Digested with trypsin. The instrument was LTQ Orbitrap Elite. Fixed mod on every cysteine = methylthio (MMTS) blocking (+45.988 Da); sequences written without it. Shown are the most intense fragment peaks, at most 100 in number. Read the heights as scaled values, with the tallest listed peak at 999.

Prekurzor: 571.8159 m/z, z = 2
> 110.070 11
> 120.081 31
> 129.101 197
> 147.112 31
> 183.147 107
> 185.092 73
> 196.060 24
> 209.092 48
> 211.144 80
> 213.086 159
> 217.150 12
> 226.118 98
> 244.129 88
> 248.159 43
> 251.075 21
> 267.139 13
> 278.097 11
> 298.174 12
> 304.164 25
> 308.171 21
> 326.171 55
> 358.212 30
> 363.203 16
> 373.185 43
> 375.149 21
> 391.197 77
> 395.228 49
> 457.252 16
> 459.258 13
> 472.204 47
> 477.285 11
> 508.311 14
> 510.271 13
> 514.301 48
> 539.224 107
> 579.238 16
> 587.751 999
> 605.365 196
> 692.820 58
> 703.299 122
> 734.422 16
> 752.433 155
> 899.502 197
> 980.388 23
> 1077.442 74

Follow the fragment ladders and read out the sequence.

The uncharged mass of the precursor at m/z 571.8159 (2+) is 1141.617 Da.

y series, C-terminal end first, starting from the mass of water plus a proton (19.018):
y1 147.112: +128.094 = K
y2 248.159: +101.047 = T
y3 395.228: +147.069 = F
y4 508.311: +113.083 = L/I
y5 605.365: +97.054 = P
y6 752.433: +147.068 = F
y7 899.502: +147.069 = F
Whole peptide (MH+) minus the last y ion: 243.12 = a gap (could be D + K, or R + S, in either order)

b series, read from the N-terminus, beginning at a proton (1.007):
b2 244.129: +243.122 = a gap (could be D + K, or R + S, in either order)
b3 391.197: +147.068 = F

So far the sequence reads [243.122 Da]FFPLFTK, with masses in place of the unread parts. L is written for L/I.

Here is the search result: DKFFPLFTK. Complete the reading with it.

243.122: DK, 243.122 by calculation
Total: 1141.617 Da calculated, 1141.617 Da from the precursor.

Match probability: 99%
Annotated peaks:
147.112 → y1
248.159 → y2
395.228 → y3
508.311 → y4
605.365 → y5
752.433 → y6
899.502 → y7
514.301 → y8++
244.129 → b2
391.197 → b3
129.101 → y1-H2O
734.422 → y6-H2O
226.118 → b2-H2O
373.185 → b3-H2O
363.203 → a3
358.212 → internal FPL
459.258 → internal PLFT
120.081 → immonium F